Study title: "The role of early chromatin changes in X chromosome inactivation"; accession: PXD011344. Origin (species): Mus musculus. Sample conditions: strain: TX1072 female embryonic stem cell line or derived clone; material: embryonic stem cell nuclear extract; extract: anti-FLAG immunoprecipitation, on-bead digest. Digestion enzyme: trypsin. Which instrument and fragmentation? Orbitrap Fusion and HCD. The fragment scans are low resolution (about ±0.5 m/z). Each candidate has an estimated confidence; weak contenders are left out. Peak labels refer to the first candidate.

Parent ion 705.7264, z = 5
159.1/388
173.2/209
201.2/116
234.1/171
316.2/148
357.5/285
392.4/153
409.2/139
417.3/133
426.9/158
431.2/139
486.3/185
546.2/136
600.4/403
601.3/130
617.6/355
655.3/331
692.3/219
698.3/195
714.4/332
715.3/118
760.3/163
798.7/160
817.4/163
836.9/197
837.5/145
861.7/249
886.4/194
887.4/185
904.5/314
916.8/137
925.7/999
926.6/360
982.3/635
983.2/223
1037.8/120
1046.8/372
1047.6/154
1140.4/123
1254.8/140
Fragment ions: 234.1 y2; 861.7 y16²⁺; 925.7 y18²⁺; 617.6 y18³⁺; 982.3 y19²⁺; 655.3 y19³⁺; 1046.8 y20²⁺; 698.3 y20³⁺; 760.3 y21³⁺; 798.7 y22³⁺; 1254.8 y23²⁺; 836.9 y23³⁺; 486.3 b4; 600.4 b5; 714.4 b6; 817.4 b7; 409.2 b7²⁺; 904.5 b8; 1037.8 y20-H2O²⁺; 886.4 b8-H2O; 159.1 immonium W; 601.3 b5 13C; 715.3 b6 13C
Top candidate: RLSENNCSLDDWEIGAGHLSSSAFNSEKNESK
Confidence: highly likely, 90%
Bond coverage: 13 of 31 | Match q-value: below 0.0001 | Protein: LIM domain and actin-binding protein 1 (Lima1, Q9ERG0) | Taxon: Mus musculus | Order taken from the database: R1-E4, G15-A16, G17-E30, S31-K32